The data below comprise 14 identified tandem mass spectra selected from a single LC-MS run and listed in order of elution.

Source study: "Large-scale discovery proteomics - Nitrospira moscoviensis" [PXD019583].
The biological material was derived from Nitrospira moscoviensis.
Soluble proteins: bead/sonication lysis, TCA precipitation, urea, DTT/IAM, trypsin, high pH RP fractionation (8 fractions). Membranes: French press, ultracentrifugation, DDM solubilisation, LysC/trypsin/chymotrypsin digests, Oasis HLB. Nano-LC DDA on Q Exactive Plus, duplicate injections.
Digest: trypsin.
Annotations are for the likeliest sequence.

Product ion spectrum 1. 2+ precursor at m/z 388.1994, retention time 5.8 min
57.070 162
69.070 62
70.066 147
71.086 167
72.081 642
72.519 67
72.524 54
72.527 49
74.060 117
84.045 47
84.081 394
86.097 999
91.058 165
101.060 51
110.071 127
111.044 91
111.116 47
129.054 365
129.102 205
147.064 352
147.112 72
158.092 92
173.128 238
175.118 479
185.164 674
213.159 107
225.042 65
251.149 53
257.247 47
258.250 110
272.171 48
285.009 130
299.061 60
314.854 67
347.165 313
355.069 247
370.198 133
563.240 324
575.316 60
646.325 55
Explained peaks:
y1	175.118
y3	347.165
y5	563.240
b2	213.159
y1-NH3	158.092
a2	185.164
V immonium	72.081
T immonium	74.060
L/I immonium	86.097
Top candidate: VITDGDR [fairly confident]
Mass error: -3.8 ppm
Protein match: Dihydrolipoyl dehydrogenase (lpd, A0A0K2GBB3)
Position in protein: 403-409
Residues whose order the peaks leave open: V1-I2, T3-D4, G5-D6

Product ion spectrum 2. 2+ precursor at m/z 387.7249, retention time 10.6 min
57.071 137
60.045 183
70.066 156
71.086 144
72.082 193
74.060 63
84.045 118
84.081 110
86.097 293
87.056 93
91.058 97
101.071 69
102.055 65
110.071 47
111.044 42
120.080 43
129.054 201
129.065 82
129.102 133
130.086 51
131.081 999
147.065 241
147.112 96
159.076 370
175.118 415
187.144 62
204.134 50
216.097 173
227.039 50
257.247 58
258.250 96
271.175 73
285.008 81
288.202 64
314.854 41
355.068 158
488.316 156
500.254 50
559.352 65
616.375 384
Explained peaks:
y1	175.118
y2	288.202
y4	488.316
y5	559.352
y6	616.375
b2	159.076
b3	216.097
y2-NH3	271.175
a1	60.045
a2	131.081
int(AG-CO)	101.071
int(AG)	129.065
V immonium	72.082
T immonium	74.060
L/I immonium	86.097
Top candidate: SAGATVLR [confident]
Mass error: -5.6 ppm
Protein match: Phospho-2-dehydro-3-deoxyheptonate aldolase (aroF, A0A0K2G860)
Position in protein: 119-126
Residues whose order the peaks leave open: S1-A2, T5-V6

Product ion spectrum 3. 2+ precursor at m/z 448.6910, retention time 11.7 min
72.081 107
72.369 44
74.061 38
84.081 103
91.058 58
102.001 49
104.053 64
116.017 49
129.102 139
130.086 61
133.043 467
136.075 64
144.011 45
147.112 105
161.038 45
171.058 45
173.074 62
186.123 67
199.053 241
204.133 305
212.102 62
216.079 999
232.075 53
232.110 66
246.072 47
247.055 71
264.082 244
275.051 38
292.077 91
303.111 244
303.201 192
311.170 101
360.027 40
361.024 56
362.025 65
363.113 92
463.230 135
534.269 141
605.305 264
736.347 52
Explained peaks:
y1	147.112
y2	204.133
y3	303.201
y4	463.230
y5	534.269
y6	605.305
y7	736.347
b2	292.077
b3	363.113
y1-H2O	129.102
y1-NH3	130.086
y2-H2O	186.123
a1	133.043
a2	264.082
int(AC(+57.02))	232.075
int(AAC(+57.02))	303.111
V immonium	72.081
K-NH3 immonium	84.081
M immonium	104.053
Top candidate: C(+57.02)MAAC(+57.02)VGK [confident]
Mass error: -4.4 ppm
Residues whose order the peaks leave open: none

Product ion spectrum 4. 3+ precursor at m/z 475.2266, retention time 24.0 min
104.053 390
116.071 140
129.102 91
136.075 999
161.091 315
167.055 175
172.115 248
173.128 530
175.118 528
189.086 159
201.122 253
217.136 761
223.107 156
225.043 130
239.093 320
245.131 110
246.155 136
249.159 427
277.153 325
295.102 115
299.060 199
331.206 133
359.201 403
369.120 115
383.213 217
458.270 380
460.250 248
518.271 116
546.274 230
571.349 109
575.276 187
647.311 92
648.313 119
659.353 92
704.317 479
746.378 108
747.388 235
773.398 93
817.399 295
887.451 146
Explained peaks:
y1	175.118
y2	246.155
y3	383.213
y4	546.274
y5	659.353
y6	773.398
y7	887.451
b2	189.086
a2	161.091
Y immonium	136.075
Top candidate: TSYGQNNLYHAR [confident]
Mass error: -4.2 ppm
Protein match: Ribonuclease Y (rny, A0A0K2GHX4)
Position in protein: 343-354
Residues whose order the peaks leave open: T1-S2, Y3-Q5
Probably co-isolated: MLEDEGVR [z=2] - b2 245.131, y3 331.206, y4 460.250, y5 575.276, y6 704.317, y7 817.399

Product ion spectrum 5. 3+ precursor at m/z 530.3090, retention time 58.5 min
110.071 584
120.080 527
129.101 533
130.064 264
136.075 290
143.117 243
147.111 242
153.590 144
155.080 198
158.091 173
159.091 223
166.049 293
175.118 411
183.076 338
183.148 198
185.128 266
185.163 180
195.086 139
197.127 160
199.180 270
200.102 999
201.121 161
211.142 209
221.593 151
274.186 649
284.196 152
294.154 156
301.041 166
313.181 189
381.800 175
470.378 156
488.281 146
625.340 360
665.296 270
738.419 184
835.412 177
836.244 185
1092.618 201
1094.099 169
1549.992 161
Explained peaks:
y1	175.118
y4	488.281
y5	625.340
y10	1092.618
b2	200.102
b3	313.181
b8	738.419
y1-NH3	158.091
b2-NH3	183.076
H immonium	110.071
Top candidate: AQILASGPLIHEALR [confident]
Mass error: -2.8 ppm
Protein match: Pyruvate dehydrogenase E1 component (pdhA, A0A0K2GIK6)
Position in protein: 731-745
Residues whose order the peaks leave open: A1-Q2, L4-A5, S6-P8, E12-L14

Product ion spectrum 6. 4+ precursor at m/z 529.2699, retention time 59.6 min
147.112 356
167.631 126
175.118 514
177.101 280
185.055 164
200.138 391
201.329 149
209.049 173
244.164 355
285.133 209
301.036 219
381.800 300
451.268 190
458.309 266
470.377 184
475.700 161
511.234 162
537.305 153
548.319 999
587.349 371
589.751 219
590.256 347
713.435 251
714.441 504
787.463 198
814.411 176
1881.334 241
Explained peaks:
y1	175.118
y3	451.268
y4	548.319
b2	285.133
b7++	475.700
b9++	589.751
Top candidate: HFEHFHDVEFIKPLYR [fairly confident]
Mass error: -1.4 ppm
Protein match: Glycoside hydrolase 15-related protein (NITMOv2_4215, A0A0K2GIA9)
Position in protein: 414-429
Residues whose order the peaks leave open: H1-F2, E3-D7, V8-E9, F10-K12, L14-Y15

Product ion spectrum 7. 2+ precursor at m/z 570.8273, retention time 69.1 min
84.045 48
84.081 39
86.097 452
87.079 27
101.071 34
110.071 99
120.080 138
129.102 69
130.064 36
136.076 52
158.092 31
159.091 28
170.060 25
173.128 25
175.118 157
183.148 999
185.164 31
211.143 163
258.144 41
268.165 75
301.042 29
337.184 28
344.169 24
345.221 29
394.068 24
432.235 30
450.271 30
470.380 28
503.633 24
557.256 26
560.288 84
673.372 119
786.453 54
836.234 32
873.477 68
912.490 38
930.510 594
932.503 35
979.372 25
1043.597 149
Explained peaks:
y1	175.118
y8	873.477
y9	930.510
b2	211.143
b3	268.165
y1-NH3	158.092
y9-H2O	912.490
a2	183.148
Q-NH3 immonium	84.045
K-NH3 immonium	84.081
L/I immonium	86.097
Q immonium	101.071
Top candidate: LPGVGQKSAQR [fairly confident]
Mass error: -0.9 ppm
Protein match: Recombination protein RecR (recR, A0A0K2G6P5)
Position in protein: 19-29
Residues whose order the peaks leave open: L1-P2, V4-Q10

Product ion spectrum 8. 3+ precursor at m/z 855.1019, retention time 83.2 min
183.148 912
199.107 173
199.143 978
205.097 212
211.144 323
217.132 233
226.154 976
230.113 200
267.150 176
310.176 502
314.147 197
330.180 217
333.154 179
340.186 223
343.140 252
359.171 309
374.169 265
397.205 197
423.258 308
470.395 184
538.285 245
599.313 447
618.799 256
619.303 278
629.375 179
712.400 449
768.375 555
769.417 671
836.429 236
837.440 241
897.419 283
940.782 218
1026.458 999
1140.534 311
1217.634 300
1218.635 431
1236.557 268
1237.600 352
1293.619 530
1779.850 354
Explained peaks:
y2	310.176
y3	423.258
y4	538.285
y6	768.375
y7	897.419
y8	1026.458
y10++	618.799
y11	1293.619
y15	1779.850
b2	199.143
b3	330.180
b14++	769.417
int(PI-CO)	183.148
int(PI)	211.144
int(PK)	226.154
int(TQ)	230.113
int(PIE)	340.186
int(PEF)	374.169
int(GPIE)	397.205
int(PKPEF)	599.313
int(PKPEFL)	712.400
y10++ isotope	619.303
Top candidate: VVMTQPKPEFLGPIEETEDLYK [confident]
Mass error: -3.5 ppm
Protein match: Putative isomerase (yddE, A0A0K2GC12)
Position in protein: 127-148
Residues whose order the peaks leave open: T4-K7, P8-L11, P13-I14, T17-E18, Y21-K22

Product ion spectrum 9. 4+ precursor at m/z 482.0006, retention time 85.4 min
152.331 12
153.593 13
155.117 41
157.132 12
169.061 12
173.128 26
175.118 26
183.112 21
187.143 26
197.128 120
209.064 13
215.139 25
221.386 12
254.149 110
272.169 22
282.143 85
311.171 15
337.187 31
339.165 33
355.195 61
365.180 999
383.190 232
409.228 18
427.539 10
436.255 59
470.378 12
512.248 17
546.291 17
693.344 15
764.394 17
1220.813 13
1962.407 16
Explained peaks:
y1	175.118
y2	272.169
y3	409.228
y4	546.291
y5	693.344
y6	764.394
y8++	512.248
Top candidate: FEASGIALIMQAFHHPR [fairly confident]
Mass error: -2.3 ppm
Protein match: WbqC-like protein (NITMOv2_1808, A0A0K2GBA7)
Position in protein: 177-193
Residues whose order the peaks leave open: F1-I9, M10-Q11

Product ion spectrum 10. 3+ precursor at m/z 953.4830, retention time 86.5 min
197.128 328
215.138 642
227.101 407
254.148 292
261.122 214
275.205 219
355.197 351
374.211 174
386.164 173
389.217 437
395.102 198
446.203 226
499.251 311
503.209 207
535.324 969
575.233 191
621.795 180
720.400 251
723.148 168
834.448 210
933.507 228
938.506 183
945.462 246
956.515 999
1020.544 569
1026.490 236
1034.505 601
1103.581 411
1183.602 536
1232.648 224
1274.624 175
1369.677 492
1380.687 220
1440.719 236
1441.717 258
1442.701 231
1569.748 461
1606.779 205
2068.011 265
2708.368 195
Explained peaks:
y2	275.205
y4	535.324
y6	720.400
y7	834.448
y8	933.507
y9	1020.544
y10	1183.602
y11	1369.677
y12	1440.719
y13	1569.748
y18	2068.011
y18++	1034.505
b2	215.138
b2-H2O	197.128
int(PY)	261.122
int(PSSN)	386.164
int(PYK)	389.217
int(GQPY)	446.203
int(PSSNI)	499.251
y12 isotope	1441.717
Top candidate: ITIGTFGTPSSNIEAWYSVNGQPYKK [fairly confident]
Mass error: -0.5 ppm
Protein match: Fibronectin type-III domain-containing protein (NITMOv2_3374, A0A0K2GFN6)
Position in protein: 677-702
Residues whose order the peaks leave open: I1-T2, I3-T8, P9-I13, G21-Q22, P23-Y24

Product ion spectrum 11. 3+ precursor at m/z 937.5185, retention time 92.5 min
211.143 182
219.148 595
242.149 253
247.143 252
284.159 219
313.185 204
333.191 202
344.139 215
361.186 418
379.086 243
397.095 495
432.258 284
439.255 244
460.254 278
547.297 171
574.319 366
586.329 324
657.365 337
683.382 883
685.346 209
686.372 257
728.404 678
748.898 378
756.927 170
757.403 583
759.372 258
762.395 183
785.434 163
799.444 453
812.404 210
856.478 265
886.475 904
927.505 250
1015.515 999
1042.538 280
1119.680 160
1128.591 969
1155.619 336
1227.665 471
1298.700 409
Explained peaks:
y6	586.329
y7	657.365
y8	728.404
y9	799.444
y10	886.475
y11	1015.515
y12	1128.591
y13	1227.665
y14	1298.700
b2	247.143
b4	361.186
b5	460.254
b15++	756.927
a2	219.148
a4	333.191
a5	432.258
Top candidate: VFGGVKPGVTKEEALAVLESAAASAVGPR [fairly confident]
Mass error: -0.0 ppm
Protein match: Multidrug efflux system protein (NITMOv2_0022, A0A0K2G680)
Position in protein: 799-827
Residues whose order the peaks leave open: V1-F2, K6-L15, S24-R29

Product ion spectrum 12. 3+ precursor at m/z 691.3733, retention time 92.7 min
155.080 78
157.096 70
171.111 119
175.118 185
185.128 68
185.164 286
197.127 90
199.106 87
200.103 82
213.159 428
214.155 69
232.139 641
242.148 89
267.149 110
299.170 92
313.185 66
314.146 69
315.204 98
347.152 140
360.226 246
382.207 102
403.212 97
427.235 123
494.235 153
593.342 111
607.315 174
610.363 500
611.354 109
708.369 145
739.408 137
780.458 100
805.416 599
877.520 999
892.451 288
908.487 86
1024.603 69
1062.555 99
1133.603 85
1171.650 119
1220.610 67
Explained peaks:
y1	175.118
y2	232.139
y4	494.235
y5	607.315
y6	708.369
y7	805.416
y7++	403.212
y8	892.451
y10	1062.555
y11	1133.603
y12	1220.610
b2	171.111
b3	299.170
b4	427.235
b6	611.354
b7	739.408
b6-H2O	593.342
int(LA)	185.128
int(PT)	199.106
int(AQ)	200.103
int(QL-CO)	214.155
int(QL)	242.148
int(QLA)	313.185
int(GQQ)	314.146
Top candidate: IGQQLAQLSAGLSPTLFDGR [confident]
Mass error: -3.9 ppm
Protein match: Bifunctional protein PutA (putA, A0A0K2GCA8)
Position in protein: 30-49
Residues whose order the peaks leave open: I1-G2, L5-A6, G11-L12, F17-D18

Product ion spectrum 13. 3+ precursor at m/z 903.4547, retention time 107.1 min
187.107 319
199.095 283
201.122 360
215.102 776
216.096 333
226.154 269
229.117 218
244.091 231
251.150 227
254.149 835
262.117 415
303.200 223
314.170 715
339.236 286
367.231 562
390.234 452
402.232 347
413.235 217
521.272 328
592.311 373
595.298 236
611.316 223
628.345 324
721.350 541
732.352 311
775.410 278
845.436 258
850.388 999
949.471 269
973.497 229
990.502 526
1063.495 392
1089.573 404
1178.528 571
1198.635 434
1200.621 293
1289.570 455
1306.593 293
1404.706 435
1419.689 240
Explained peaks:
y3	303.200
y4	390.234
y5	521.272
y6	592.311
y7	721.350
y8	850.388
y9	949.471
y10	1063.495
y11	1178.528
y12	1306.593
y13	1419.689
b2	201.122
y4-NH3++	187.107
y12-NH3	1289.570
int(PGV)	254.149
int(IPGV)	367.231
int(PGVIFN)	628.345
Top candidate: SIPGVIFNFSQVIQDNVEEAMSGVK [confident]
Mass error: -3.9 ppm
Protein match: Putative Heavy metal efflux pump, CzcA family, Acriflavine resistance protein B (NITMOv2_2410, A0A0K2GCY9)
Position in protein: 641-665
Residues whose order the peaks leave open: S1-I2, P3-V12, G23-K25
Probably co-isolated: DVVVMAGDGGTADIGFQQVLHSWFR [z=3] - b2 215.102, b3 314.170, b4 413.235, y4 595.298, y5 732.352, y6 845.436, y9 1200.621, y11 1404.706

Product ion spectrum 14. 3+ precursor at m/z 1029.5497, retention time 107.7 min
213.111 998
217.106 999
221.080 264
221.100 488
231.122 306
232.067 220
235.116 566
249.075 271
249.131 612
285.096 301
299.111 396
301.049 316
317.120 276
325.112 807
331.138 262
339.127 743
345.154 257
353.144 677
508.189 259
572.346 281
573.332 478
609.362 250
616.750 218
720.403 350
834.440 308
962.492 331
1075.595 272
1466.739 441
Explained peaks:
y5	573.332
y6	720.403
y7	834.440
y8	962.492
y9	1075.595
y12	1466.739
b6	609.362
Top candidate: VPVEALLTNLEAGLSLDEFLQNFPTVTR [fairly confident]
Mass error: -2.0 ppm
Protein match: DUF433 domain-containing protein (NITMOv2_3734, A0A0K2GGN7)
Position in protein: 33-60
Residues whose order the peaks leave open: V1-L6, L7-L16, D17-F19, P24-R28